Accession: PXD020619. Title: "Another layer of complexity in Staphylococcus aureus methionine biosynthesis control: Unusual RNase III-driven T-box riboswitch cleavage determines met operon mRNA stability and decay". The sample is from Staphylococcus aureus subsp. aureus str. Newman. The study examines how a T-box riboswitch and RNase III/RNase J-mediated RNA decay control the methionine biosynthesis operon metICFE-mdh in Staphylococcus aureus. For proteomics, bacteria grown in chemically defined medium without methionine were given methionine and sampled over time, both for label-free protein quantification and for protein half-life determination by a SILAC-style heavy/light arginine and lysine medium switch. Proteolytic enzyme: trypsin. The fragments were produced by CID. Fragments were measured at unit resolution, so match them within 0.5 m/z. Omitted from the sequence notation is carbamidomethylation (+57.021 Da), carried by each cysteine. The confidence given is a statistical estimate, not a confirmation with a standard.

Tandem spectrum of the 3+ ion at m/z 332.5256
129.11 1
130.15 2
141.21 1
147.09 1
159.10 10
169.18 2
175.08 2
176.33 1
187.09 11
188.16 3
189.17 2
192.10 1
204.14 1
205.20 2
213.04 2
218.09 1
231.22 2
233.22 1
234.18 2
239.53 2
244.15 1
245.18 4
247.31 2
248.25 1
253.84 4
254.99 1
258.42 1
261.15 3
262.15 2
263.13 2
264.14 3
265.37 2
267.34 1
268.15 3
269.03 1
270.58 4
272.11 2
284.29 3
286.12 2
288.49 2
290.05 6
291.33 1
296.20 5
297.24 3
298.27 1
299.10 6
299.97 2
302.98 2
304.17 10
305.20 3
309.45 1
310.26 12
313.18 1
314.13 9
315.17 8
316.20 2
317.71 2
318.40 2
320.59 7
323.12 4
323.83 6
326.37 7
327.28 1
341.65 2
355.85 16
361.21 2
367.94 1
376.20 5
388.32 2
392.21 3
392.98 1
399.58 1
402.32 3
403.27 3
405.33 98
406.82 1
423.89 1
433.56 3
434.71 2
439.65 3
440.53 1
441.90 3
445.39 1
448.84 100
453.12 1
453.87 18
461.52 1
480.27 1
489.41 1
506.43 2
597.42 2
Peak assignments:
304.17,y2 +Q[Deamidated]R
355.85,y6^2
405.33,y7^2 +V
448.84,y8^2 +S
187.09,b2 +VS
159.10,a2
Likeliest peptide: VSVLGHVQ[Deamidated]R (confidence 0.98)
Modified residues: deamidation on Q8
Molecular formula: C43H74N14O13
Monoisotopic mass: 994.5560 Da
Mass error: -1.0 ppm
Backbone bonds with an ion: 4 of 8
Protein: ATP-dependent 6-phosphofructokinase (pfkA, A6QHN3)
Organism: Staphylococcus aureus
Stretches of unproven order: L4-V7, Q8-R9